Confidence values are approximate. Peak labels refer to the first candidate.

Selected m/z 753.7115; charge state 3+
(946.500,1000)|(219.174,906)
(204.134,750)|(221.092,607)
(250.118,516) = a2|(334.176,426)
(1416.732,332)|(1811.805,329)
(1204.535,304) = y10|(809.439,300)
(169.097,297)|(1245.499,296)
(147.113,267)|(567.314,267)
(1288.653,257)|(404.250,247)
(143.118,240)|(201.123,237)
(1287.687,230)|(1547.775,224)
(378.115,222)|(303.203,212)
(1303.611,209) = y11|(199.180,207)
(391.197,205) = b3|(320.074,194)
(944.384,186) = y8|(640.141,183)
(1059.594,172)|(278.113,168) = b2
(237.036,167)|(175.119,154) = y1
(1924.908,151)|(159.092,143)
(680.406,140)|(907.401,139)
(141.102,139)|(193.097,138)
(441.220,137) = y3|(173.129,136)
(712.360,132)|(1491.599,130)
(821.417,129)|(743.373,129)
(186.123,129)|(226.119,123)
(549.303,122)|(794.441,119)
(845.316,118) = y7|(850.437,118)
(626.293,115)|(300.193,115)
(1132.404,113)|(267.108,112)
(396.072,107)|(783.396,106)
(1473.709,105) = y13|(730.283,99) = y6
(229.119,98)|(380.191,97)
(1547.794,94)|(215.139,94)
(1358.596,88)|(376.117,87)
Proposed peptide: NYLPAINGIVFLVDCADHER (confidence 0.99)
Mods: none; Matched intensity: 16%; Bond coverage: 10 of 19; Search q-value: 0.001; From protein: Small COPII coat GTPase SAR1B (SAR1B, Q9Y6B6); Precursor neutral mass: 2258.113 Da; Order taken from the database: N1-Y2, P4-N7, G8-I9, F11-L12, C15-D17, H18-E19

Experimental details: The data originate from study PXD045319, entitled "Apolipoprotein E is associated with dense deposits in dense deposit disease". The sample was obtained from Homo sapiens. Sample conditions: material: laser-microdissected glomeruli (FFPE kidney biopsy); clinical group: dense deposit disease. Enzyme used for proteolysis: trypsin.